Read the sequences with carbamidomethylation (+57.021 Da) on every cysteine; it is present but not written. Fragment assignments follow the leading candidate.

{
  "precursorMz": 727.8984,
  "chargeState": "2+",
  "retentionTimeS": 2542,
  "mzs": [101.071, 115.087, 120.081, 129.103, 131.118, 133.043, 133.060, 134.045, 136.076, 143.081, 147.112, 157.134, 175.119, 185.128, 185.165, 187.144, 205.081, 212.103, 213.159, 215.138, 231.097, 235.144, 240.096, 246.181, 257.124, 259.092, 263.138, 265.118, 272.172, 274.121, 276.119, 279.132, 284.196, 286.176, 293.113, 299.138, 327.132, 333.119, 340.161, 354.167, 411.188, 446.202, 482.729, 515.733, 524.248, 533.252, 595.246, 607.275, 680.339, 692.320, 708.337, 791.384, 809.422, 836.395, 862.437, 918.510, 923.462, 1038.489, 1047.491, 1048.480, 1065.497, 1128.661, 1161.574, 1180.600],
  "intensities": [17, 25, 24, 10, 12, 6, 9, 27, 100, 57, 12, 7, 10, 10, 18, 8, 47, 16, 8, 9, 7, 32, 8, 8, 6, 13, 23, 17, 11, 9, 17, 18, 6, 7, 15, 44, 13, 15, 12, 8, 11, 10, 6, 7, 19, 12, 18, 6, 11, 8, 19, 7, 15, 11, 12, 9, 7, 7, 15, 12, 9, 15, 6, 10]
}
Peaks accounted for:
m/z 101.071: immonium Q
m/z 129.103: y1-18
m/z 136.076: immonium Y
m/z 147.112: y1
m/z 246.181: y2
m/z 299.138: a2
m/z 327.132: b2
m/z 1128.661: y10
Rank 1: YYSEQAIQIIVK (prob. 0.90)
Mods: none
Chemical formula: C68H107N15O20
Calculated mass: 1453.7817 Da
Precursor mass error: +0.4 ppm
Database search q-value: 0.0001
Observed mass: 1453.782 Da
Residues the ladder does not order: S3-I10

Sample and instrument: Derived from Arabidopsis thaliana. Sample details: material: anthers; time: flower stage 12-15; genotype: QQS overexpression (35S:QQS-Flag); extract: anti-FLAG immunoprecipitation. The digesting enzyme was trypsin. Acquisition details: instrument LTQ, fragmentation HCD.